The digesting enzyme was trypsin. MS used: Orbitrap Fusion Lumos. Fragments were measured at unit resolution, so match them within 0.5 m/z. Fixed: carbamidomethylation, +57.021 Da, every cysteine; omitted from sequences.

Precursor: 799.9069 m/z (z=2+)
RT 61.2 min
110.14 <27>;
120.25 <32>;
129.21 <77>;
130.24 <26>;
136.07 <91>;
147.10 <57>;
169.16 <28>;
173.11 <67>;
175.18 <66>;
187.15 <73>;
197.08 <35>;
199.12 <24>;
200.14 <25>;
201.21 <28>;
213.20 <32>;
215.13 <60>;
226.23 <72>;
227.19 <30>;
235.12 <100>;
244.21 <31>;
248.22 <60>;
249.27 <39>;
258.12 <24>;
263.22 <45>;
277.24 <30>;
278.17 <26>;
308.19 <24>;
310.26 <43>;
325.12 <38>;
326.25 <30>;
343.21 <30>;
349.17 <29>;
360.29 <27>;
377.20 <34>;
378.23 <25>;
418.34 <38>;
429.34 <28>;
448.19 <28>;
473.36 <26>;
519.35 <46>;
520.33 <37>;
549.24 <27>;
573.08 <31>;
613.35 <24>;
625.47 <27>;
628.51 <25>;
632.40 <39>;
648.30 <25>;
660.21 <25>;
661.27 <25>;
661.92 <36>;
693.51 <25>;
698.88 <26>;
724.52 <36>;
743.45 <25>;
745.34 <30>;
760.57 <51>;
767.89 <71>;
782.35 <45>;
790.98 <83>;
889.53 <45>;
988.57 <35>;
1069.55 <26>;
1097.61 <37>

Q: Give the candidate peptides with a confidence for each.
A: VYNSM(ox)VEQLTGITK (prob. 99%)

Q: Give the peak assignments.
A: y1+ +K 147.10, y2+ +T 248.22, y4+ +GI 418.34, y5+ +T 519.35, y6+ +L 632.40, y7+ +Q 760.57, y8+ +E 889.53, y9+ +V 988.57, b2+ +VY 263.22, b3+ +N 377.20, y1-H2O+ 129.21, y3-H2O+ 343.21, y7-NH3+ 743.45, b3-NH3+ 360.29, a2+ 235.12, a3+ 349.17, prec-H2O++ 790.98, immonium Y 136.07

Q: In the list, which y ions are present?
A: y1, y2, y4, y5, y6, y7, y8 and y9.